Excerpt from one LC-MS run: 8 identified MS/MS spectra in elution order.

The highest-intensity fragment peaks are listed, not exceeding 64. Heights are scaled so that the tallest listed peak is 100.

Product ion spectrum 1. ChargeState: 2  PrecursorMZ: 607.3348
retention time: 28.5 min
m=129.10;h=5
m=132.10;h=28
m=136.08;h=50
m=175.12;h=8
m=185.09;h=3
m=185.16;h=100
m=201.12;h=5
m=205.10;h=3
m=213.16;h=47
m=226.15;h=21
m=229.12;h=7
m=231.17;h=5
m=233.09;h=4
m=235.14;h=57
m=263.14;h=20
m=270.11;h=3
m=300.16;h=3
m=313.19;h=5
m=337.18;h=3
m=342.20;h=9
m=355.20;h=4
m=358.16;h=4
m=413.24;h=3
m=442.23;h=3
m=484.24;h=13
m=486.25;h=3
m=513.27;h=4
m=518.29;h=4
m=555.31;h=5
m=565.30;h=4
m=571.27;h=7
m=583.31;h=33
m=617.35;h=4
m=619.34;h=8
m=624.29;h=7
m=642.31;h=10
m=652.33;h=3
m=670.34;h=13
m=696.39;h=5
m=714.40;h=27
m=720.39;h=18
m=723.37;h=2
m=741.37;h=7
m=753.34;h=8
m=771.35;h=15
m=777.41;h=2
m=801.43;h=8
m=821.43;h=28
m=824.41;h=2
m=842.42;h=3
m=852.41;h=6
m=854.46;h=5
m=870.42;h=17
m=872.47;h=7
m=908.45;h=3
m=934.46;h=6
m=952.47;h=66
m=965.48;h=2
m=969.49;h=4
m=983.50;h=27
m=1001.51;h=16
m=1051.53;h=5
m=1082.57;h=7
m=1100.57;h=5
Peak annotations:
132.10  y(1) +I
231.17  y(2) +V
617.35  y(5) +KEE
714.40  y(6) +P
801.43  y(7) +S
872.47  y(8) +A
1001.51  y(9) +E
1100.57  y(10) +V
213.16  b(2) +IV
342.20  b(3) +E
413.24  b(4) +A
854.46  b(8)
983.50  b(9) +E
1082.57  b(10) +V
696.39  y(6)-H2O
965.48  b(9)-H2O
185.16  a(2)
300.16  int VEA
313.19  int SPK
337.18  int PKE-H2O
355.20  int PKE
358.16  int EEV
442.23  int SPKE
484.24  int PKEE
486.25  int KEEV
583.31  int PKEEV
Peptide candidates:
  IVEASPKEEVI (99%)
Chemical formula: C54H92N12O19; Intensity explained: 46%; Order not fixed by the main ion series: K7-E8
Probably mixed in: YVMTTTTLER, charge 2, m/z 607.81; its peaks: y(1) 175.12, b(2) 263.14, y(4) 518.29, y(5) 619.34, y(6) 720.39, y(7) 821.43, y(8) 952.47

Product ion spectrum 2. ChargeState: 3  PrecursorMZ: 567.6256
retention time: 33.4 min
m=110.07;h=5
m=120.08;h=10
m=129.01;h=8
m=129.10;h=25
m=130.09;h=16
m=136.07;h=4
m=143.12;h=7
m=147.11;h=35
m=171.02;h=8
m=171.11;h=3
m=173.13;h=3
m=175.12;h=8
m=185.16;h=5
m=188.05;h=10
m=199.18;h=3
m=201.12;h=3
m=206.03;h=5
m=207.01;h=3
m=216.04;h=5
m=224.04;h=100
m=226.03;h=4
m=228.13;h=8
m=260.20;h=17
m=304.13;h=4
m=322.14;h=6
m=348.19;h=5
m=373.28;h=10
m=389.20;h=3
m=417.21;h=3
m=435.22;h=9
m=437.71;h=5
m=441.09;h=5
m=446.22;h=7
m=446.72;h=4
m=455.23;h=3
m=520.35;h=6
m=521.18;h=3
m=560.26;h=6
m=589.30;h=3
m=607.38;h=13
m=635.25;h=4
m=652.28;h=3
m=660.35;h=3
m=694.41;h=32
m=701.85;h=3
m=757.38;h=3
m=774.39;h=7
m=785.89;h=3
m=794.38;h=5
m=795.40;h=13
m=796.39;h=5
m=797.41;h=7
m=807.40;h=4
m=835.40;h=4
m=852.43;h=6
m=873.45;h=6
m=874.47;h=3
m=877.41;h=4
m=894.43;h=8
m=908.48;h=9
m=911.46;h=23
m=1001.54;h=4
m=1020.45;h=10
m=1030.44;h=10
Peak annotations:
175.12  y(1) +R
589.30  y(4) +WLD
660.35  y(5) +A
774.39  y(6) +N
873.45  y(7) +V
1001.54  y(8) +K
701.85  y(12)++
794.38  y(14)++ +GQ
171.11  b(2) +IG
757.38  y(6)-NH3
785.89  y(14)-NH3++
455.23  b(9)-H2O++
143.12  a(2)
Peptide candidates:
  IGQSDAQKVNAWLDR (90%)
Chemical formula: C73H117N23O24; Intensity explained: 10%; Order not fixed by the main ion series: S4-Q7, W12-D14

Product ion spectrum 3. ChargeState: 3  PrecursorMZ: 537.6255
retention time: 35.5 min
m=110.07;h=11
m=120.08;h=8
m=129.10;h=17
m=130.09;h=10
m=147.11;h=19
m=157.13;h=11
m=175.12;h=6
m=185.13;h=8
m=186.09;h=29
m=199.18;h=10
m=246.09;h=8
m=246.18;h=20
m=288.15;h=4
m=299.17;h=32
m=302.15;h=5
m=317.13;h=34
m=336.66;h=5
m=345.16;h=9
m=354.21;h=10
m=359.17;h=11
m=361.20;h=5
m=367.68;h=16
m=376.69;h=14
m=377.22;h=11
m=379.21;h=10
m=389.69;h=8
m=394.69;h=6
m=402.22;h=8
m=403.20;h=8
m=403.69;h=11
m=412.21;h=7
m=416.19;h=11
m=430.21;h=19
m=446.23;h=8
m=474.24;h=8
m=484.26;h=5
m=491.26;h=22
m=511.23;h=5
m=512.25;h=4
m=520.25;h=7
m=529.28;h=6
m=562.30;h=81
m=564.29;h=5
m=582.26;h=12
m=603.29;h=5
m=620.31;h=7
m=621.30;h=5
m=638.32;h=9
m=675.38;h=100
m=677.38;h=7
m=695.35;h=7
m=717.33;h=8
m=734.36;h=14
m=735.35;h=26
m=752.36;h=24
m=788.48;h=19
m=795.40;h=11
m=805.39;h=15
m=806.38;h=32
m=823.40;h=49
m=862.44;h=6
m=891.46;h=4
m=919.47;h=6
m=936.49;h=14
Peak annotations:
147.11  y(1) +K
246.18  y(2) +V
377.22  y(3) +M
491.26  y(4) +N
562.30  y(5) +A
675.38  y(6) +I
379.21  b(3) +QLH
638.32  b(6) +GTT
752.36  b(7) +N
376.69  b(7)++
823.40  b(8) +A
412.21  b(8)++
936.49  b(9) +L
129.10  y(1)-H2O
130.09  y(1)-NH3
474.24  y(4)-NH3
361.20  b(3)-H2O
520.25  b(5)-NH3
620.31  b(6)-H2O
621.30  b(6)-NH3
734.36  b(7)-H2O
735.35  b(7)-NH3
367.68  b(7)-H2O++
805.39  b(8)-H2O
806.38  b(8)-NH3
403.20  b(8)-H2O++
403.69  b(8)-NH3++
919.47  b(9)-NH3
795.40  a(8)
157.13  int AL-CO
185.13  int AL
186.09  int NA
246.09  int NM
299.17  int NAL
317.13  int ANM
416.19  int ANMV
430.21  int IANM
110.07  imm(H)
Peptide candidates:
  QLHGTTNALIANMVK (99%)
Chemical formula: C69H119N21O21S; Intensity explained: 79%; Order not fixed by the main ion series: Q1-H3, G4-T6

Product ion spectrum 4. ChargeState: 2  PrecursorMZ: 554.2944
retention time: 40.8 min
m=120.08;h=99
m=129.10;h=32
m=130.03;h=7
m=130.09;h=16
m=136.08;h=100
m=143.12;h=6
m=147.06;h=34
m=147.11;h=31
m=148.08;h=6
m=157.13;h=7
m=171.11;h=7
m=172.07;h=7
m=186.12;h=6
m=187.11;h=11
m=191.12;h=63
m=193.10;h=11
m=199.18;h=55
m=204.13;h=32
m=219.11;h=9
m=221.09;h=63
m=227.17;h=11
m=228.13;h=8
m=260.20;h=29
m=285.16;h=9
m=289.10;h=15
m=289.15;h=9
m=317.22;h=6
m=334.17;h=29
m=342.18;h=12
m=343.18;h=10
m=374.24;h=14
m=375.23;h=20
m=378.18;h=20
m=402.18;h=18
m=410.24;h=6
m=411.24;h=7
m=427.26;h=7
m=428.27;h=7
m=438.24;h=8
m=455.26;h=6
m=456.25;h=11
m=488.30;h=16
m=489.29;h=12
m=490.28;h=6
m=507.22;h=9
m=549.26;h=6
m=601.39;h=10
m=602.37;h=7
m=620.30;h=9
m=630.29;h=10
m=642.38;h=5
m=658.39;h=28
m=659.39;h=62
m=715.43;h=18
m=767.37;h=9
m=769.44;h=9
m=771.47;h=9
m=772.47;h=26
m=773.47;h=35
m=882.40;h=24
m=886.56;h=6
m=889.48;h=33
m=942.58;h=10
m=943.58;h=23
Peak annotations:
147.11  y(1) +K
260.20  y(2) +I
375.23  y(3) +D
488.30  y(4) +I
601.39  y(5) +L
715.43  y(6) +N
889.48  y(7) +C[+71.0371]
219.11  b(2) +AF
129.10  y(1)-H2O
130.09  y(1)-NH3
191.12  a(2)
402.18  int C[+71.0371]NL
120.08  imm(F)
Peptide candidates:
  AFC[+71.0371]NLIDIK (90%)

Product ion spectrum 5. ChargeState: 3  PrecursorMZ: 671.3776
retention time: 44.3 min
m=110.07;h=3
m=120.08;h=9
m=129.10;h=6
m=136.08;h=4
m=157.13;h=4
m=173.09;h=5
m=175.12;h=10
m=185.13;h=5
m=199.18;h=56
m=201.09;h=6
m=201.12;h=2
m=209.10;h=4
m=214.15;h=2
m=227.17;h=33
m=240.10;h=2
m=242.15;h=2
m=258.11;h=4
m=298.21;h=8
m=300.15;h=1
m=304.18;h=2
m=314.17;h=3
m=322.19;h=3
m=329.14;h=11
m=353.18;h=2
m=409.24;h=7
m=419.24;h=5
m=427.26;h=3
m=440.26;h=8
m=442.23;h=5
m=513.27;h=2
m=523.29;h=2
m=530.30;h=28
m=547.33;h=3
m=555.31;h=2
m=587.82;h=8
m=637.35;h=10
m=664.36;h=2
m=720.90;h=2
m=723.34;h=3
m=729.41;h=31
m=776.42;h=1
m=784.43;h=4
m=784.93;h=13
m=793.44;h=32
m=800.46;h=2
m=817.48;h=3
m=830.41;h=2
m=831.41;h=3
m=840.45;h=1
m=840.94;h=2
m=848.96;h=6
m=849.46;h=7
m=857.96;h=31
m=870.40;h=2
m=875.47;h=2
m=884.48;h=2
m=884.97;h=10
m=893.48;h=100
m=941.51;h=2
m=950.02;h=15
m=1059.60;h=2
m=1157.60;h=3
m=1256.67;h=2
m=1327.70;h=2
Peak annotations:
175.12  y(1) +R
322.19  y(2) +F
419.24  y(3) +P
547.33  y(4) +K
817.48  y(6) +NR
409.24  y(6)++
1059.60  y(8) +LE
530.30  y(8)++
587.82  y(9)++ +D
637.35  y(10)++ +V
729.41  y(12)++ +IA
793.44  y(13)++ +Q
857.96  y(14)++ +E
893.48  y(15)++ +A
950.02  y(16)++ +L
227.17  b(2) +LL
298.21  b(3) +A
427.26  b(4) +E
304.18  y(2)-H2O
1157.60  y(9)-NH3
1256.67  y(10)-NH3
1327.70  y(11)-NH3
664.36  y(11)-NH3++
720.90  y(12)-NH3++
784.43  y(13)-H2O++
784.93  y(13)-NH3++
848.96  y(14)-H2O++
849.46  y(14)-NH3++
884.48  y(15)-H2O++
884.97  y(15)-NH3++
941.51  y(16)-NH3++
199.18  a(2)
157.13  int LA-CO
173.09  int AE-CO
185.13  int LA
201.09  int AE
214.15  int QI-CO
240.10  int EQ-H2O
242.15  int QI
258.11  int EQ
314.17  int LAE
329.14  int AEQ
442.23  int LAEQ
120.08  imm(F)
Peptide candidates:
  LLAEQIAVDLENRKPFR (99%)
Chemical formula: C90H150N26O26; Intensity explained: 90%; Order not fixed by the main ion series: I6-A7, L10-E11, N12-R13

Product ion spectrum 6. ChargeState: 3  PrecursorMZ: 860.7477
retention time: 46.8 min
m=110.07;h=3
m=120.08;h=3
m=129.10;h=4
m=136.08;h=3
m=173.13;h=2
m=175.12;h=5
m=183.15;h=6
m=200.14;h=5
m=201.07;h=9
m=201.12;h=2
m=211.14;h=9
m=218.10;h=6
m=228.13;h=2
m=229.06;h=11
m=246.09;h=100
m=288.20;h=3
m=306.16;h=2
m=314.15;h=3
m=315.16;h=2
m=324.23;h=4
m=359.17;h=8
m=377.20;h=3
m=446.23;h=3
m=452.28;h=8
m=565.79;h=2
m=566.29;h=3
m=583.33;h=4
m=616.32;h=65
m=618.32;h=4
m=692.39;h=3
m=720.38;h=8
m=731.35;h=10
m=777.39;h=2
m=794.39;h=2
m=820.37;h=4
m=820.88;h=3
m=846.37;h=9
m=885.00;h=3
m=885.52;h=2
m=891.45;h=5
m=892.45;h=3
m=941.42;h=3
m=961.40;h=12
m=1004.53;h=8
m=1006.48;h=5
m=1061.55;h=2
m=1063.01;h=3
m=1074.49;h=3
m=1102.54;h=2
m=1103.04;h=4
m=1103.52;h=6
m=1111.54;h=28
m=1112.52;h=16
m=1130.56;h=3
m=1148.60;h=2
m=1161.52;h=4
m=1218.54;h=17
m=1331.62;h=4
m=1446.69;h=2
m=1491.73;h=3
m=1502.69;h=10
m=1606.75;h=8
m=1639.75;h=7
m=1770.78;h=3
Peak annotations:
175.12  y(1) +R
306.16  y(2) +M
377.20  y(3) +A
616.32  y(6) +PAA
731.35  y(7) +D
846.37  y(8) +D
961.40  y(9) +D
1074.49  y(10) +I
1161.52  y(11) +S
1218.54  y(12) +G
1331.62  y(13) +I
1502.69  y(15) +GN
1639.75  y(16) +H
820.37  y(16)++
1770.78  y(17) +M
1006.48  y(19)++ +IQ
1063.01  y(20)++ +L
1111.54  y(21)++ +P
246.09  b(2) +MN
359.17  b(3) +I
941.42  y(18)-NH3++
229.06  b(2)-NH3
218.10  a(2)
173.13  int SI-CO
183.15  int IP-CO
200.14  int NI-CO
201.12  int SI
211.14  int IP
228.13  int NI
324.23  int IPL
452.28  int PLIQ
583.33  int PLIQM
720.38  int PLIQMH
110.07  imm(H)
Peptide candidates:
  MNIPLIQMHGNIGSIDDDPAAAMR (99%)
Chemical formula: C108H178N32O35S3; Intensity explained: 76%; Order not fixed by the main ion series: M1-N2, I6-Q7, G10-N11, P19-A21

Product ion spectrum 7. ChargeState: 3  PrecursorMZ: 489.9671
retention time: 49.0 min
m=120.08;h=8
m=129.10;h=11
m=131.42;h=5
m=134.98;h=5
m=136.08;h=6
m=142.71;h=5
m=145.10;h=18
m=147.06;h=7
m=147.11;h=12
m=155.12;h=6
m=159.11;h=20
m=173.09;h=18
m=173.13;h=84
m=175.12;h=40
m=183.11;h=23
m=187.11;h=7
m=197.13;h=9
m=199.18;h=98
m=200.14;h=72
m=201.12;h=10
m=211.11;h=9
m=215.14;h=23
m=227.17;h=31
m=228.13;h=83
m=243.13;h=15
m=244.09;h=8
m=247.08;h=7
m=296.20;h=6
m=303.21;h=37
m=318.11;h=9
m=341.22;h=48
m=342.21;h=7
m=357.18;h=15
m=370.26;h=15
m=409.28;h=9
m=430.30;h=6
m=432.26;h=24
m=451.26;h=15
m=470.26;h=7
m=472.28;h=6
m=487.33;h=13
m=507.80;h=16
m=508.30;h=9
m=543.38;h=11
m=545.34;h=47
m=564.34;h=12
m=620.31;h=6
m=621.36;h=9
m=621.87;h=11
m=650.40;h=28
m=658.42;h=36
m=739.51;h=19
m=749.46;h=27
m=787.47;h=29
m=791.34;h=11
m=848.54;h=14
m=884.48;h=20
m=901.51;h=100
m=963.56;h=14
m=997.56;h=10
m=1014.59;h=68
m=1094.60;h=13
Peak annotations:
175.12  y(1) +R
303.21  y(2) +K
432.26  y(3) +E
545.34  y(4) +I
658.42  y(5) +I
787.47  y(6) +E
901.51  y(7) +N
451.26  y(7)++
1014.59  y(8) +L
507.80  y(8)++
564.34  y(9)++ +L
621.36  y(10)++ +N
227.17  b(2) +IL
341.22  b(3) +N
884.48  y(7)-NH3
997.56  y(8)-NH3
199.18  a(2)
200.14  int LN-CO
215.14  int EI-CO
228.13  int LN
243.13  int EI
244.09  int NE
357.18  int LNE
621.87  y(10)++ M+1
Peptide candidates:
  ILNLLNEIIEKR (99%)
Chemical formula: C66H118N18O19; Intensity explained: 63%; Order not fixed by the main ion series: none

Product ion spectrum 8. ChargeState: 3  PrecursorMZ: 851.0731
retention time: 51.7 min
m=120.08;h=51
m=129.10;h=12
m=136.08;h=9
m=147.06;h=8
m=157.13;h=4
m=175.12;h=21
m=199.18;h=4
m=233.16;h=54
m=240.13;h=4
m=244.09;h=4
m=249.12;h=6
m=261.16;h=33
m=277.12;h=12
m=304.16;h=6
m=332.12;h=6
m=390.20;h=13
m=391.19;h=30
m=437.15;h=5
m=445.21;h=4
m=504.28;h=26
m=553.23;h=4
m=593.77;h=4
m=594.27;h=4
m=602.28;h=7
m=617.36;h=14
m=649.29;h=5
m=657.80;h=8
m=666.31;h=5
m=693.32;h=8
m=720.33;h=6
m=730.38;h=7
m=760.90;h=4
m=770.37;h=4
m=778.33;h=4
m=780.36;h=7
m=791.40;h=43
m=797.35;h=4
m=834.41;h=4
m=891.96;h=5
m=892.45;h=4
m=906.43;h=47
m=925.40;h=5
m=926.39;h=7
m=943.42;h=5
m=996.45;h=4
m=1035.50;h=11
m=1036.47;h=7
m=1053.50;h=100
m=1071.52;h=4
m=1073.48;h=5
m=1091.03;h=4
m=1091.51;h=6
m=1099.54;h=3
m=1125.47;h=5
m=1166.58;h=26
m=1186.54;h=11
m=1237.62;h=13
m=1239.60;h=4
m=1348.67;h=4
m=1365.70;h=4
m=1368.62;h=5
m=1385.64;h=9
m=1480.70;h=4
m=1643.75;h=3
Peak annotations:
175.12  y(1) +R
304.16  y(2) +E
391.19  y(3) +S
504.28  y(4) +L
617.36  y(5) +I
791.40  y(6) +C[+71.0371]
906.43  y(7) +D
1053.50  y(8) +F
1166.58  y(9) +I
1237.62  y(10) +A
1480.70  y(12) +DQ
261.16  b(2) +IF
390.20  b(3) +E
666.31  b(5) +FE
1071.52  b(8) +KNY
1186.54  b(9) +D
593.77  b(9)++
657.80  b(10)++ +Q
1385.64  b(11) +A
693.32  b(11)++
445.21  y(7)-NH3++
1036.47  y(8)-NH3
1348.67  y(11)-NH3
649.29  b(10)-NH3++
233.16  a(2)
244.09  int DQ
249.12  int FE-CO
277.12  int FE
437.15  int FDC[+71.0371]
553.23  int FEFE
120.08  imm(F)
136.08  imm(Y)
Peptide candidates:
  IFEFEKNYDQAIFDC[+71.0371]ILSER (90%)

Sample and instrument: For digestion, trypsin was used. Spectra from Orbitrap Exploris 480, fragmentation method HCD.